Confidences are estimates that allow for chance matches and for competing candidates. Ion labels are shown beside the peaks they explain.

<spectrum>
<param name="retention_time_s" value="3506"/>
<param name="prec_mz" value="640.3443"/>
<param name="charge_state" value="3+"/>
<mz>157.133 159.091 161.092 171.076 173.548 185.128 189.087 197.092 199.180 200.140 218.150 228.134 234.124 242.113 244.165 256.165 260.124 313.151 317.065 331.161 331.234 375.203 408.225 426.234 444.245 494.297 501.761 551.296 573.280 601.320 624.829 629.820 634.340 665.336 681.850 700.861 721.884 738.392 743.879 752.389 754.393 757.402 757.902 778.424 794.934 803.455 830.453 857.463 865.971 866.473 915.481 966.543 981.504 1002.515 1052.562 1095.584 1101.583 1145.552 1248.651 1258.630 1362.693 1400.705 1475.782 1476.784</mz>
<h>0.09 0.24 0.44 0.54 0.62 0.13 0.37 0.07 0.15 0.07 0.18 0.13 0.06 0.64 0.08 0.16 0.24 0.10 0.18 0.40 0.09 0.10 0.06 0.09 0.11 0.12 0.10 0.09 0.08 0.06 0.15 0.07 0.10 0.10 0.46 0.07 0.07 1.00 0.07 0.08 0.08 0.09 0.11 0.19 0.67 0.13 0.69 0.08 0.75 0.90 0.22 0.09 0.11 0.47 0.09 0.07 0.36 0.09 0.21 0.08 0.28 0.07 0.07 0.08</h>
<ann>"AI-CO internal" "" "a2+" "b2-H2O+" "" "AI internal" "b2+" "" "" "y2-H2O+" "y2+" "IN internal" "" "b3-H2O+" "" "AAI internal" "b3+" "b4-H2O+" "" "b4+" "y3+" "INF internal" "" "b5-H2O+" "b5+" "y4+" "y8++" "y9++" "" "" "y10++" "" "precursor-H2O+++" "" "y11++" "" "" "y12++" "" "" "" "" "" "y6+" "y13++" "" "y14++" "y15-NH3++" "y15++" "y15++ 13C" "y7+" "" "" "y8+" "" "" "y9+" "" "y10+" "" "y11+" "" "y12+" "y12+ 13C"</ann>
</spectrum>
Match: STAAIINFVSHHFYLAK (confidence 0.99)
Modifications: none
Mass error: +0.5 ppm
Intensity explained: 78%
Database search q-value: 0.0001
Protein: 3'-5' exoribonuclease HELZ2 (Helz2, E9QAM5)
Taxon: Mus musculus

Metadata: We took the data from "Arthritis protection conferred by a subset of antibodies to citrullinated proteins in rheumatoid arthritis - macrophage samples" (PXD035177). The sample was sourced from Mus musculus. Sample conditions: material: macrophage protein extract; treatment: LPS stimulation overnight; dose: 500 ng/ml LPS; extract: immunoprecipitation with biotinylated monoclonal antibody. Cleavage enzyme: trypsin. Recorded with HCD fragmentation (instrument: Orbitrap Fusion Lumos).